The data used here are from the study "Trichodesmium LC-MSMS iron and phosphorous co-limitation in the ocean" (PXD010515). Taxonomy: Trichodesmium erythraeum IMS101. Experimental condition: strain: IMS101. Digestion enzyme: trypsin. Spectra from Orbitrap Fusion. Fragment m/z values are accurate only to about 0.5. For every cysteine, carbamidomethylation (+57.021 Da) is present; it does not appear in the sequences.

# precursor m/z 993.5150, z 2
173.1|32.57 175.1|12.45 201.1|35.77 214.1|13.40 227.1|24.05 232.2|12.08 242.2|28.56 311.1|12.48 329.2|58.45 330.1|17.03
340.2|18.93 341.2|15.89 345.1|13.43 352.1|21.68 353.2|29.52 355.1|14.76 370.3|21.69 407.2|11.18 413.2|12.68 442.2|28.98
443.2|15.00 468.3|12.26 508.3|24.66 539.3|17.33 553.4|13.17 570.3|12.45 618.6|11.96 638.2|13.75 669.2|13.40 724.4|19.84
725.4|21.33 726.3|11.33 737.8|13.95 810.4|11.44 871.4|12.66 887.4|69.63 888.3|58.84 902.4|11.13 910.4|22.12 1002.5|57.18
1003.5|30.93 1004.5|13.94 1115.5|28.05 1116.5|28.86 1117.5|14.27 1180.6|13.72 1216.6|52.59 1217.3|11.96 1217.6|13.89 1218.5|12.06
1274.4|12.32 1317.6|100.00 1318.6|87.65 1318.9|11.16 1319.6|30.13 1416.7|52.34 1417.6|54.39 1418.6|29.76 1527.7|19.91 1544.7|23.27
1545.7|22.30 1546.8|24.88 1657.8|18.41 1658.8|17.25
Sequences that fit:
  SLQLQVTTLDYSEYLGR (confident)
Chemical formula: C88H140N22O30
Theoretical neutral mass: 1985.0106 Da
Mass error: +2.5 ppm
Bond coverage: 14 of 16
Measured neutral mass: 1985.015 Da
Stretches of unproven order: S1-L2, S12-E13
Fragment ions: a2 at 173.1 | y1 at 175.1 | b2 at 201.1 | y2-H2O at 214.1 | y2 at 232.2 | b3-H2O at 311.1 | b3 at 329.2 | y3 at 345.1 | b4 at 442.2 | y4 at 508.3 | b5-NH3 at 553.4 | b5 at 570.3 | b6 at 669.2 | y6 at 724.4 | b8 at 871.4 | y7 at 887.4 | y8 at 1002.5 | y8 13C at 1003.5 | y9 at 1115.5 | y10 at 1216.6 | y11 at 1317.6 | y11 13C at 1318.6 | y12 at 1416.7 | y12 13C at 1417.6 | y13 at 1544.7 | y13 13C at 1545.7 | y14 at 1657.8 | y14 13C at 1658.8